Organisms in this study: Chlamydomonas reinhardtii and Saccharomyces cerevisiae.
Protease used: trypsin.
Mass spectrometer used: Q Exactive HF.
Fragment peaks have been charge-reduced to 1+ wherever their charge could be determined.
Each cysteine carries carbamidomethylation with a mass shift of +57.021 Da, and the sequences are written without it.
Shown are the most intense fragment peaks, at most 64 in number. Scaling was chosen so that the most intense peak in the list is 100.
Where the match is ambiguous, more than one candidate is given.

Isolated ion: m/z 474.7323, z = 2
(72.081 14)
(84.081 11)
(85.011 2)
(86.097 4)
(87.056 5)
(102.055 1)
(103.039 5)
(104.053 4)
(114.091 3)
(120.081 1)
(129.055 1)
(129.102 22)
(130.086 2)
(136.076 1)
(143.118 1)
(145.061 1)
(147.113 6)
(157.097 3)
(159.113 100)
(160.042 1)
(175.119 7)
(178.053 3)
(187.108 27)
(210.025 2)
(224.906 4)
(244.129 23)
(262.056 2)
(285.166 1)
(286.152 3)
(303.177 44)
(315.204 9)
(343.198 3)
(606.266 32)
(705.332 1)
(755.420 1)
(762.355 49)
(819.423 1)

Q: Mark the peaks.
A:
m/z 175.119: y1
m/z 303.177: y2
m/z 606.266: y5
m/z 705.332: y6
m/z 762.355: y7
m/z 187.108: b2
m/z 244.129: b3
m/z 343.198: b4
m/z 285.166: y2-H2O
m/z 286.152: y2-NH3
m/z 159.113: a2
m/z 315.204: a4
m/z 129.102: internal-VG-CO
m/z 157.097: internal-VG
m/z 72.081: imm(V)
m/z 104.053: imm(M)

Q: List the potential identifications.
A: SVGVMGDQR (confidence 0.99)

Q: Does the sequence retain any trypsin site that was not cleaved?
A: No missed sites.

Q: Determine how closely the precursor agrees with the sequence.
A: m/z calculated: 474.7320. Resulting error: +0.6 ppm.

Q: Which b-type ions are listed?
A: b2, b3 and b4.

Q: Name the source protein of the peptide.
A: GMP synthase [glutamine-hydrolyzing] (GUA1, P38625, Saccharomyces cerevisiae), residues 456 to 464.